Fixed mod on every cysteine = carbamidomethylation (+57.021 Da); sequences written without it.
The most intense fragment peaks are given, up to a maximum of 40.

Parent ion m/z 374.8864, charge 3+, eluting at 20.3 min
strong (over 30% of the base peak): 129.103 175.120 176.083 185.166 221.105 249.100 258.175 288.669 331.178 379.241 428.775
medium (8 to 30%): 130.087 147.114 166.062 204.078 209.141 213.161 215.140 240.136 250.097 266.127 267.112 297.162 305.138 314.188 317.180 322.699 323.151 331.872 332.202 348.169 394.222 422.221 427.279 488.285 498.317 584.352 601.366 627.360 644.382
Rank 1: EHVIEALRR (0.99)
Modifications: none; Chemical formula: C48H83N17O14; Calculated mass: 1121.6305 Da; Intensity explained: 48%; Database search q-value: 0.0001; Precursor neutral mass: 1121.637 Da; Residues whose order the peaks leave open: A6-R8
Fragment matches: [(249.100, "b(2)-H2O"), (175.120, "y(1)"), (428.775, "y(7)++"), (379.241, "y(6)++"), (185.166, "int. VI-CO"), (258.175, "y(4)++"), (627.360, "y(5)-NH3"), (498.317, "y(4)-NH3"), (267.112, "b(2)"), (314.188, "y(5)-NH3++"), (331.872, "y(8)+++"), (348.169, "b(3)-H2O"), (322.699, "y(5)++"), (240.136, "b(4)++"), (644.382, "y(5)"), (213.161, "int. VI"), (427.279, "y(3)-NH3")]

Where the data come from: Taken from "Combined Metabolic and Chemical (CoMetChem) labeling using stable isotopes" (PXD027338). The specimen is from Mus musculus. Recorded for this sample: strain: RAW 264.7; material: histones from macrophage cell nuclei; extract: acid extraction, chemical acetylation with 13C4,D6-acetic anhydride, tryptic digest; method: nano-LC-MS/MS, Orbitrap, DDA with inclusion list. Peptides were generated by digestion with trypsin. Fragmentation was done with HCD.